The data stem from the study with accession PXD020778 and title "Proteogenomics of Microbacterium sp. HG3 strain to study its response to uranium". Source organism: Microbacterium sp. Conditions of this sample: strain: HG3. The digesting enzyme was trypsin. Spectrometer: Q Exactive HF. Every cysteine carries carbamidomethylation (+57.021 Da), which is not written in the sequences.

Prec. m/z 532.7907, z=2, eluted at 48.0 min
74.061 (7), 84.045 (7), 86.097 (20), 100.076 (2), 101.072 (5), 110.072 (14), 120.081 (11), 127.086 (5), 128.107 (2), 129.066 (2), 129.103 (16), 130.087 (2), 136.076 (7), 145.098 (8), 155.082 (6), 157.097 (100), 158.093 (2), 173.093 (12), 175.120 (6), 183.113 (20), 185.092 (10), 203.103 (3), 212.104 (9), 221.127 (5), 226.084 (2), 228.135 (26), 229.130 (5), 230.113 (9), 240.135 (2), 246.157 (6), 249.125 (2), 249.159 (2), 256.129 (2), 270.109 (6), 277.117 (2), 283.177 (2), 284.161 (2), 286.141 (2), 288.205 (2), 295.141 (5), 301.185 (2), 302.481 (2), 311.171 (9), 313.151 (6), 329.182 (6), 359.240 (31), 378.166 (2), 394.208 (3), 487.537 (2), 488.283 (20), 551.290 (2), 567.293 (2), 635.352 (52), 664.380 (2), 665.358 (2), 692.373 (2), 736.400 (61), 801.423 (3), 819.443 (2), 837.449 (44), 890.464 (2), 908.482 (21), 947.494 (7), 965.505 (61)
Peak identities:
y(2)	246.157
y(3)	359.240
y(4)	488.283
y(5)	635.352
y(6)	736.400
y(7)	837.449
y(8)	908.482
y(9)	965.505
b(2)	157.097
b(3)	228.135
b(4)	329.182
y(2)-NH3	229.130
y(7)-H2O	819.443
y(9)-H2O	947.494
b(4)-H2O	311.171
a(2)	129.103
a(4)	301.185
GA-CO internal	101.072
GA internal	129.066
AT-CO internal	145.098
AT-H2O internal	155.082
AT internal	173.093
TT-H2O internal	185.092
TT internal	203.103
GAT-H2O internal	212.104
TF-CO internal	221.127
GAT internal	230.113
TF internal	249.125
FE internal	277.117
TFE internal	378.166
imm(T)	74.061
imm(E-H2O)	84.045
imm(L/I)	86.097
imm(F)	120.081
Peptide call: VGATTFELRA
ID confidence: very strong, 99%
Runners-up: n/a
Modified residues: none | Explained intensity: 84% | Bonds covered: 8 of 9 | Neutral mass: 1063.567 Da | Order not fixed by the main ion series: R9-A10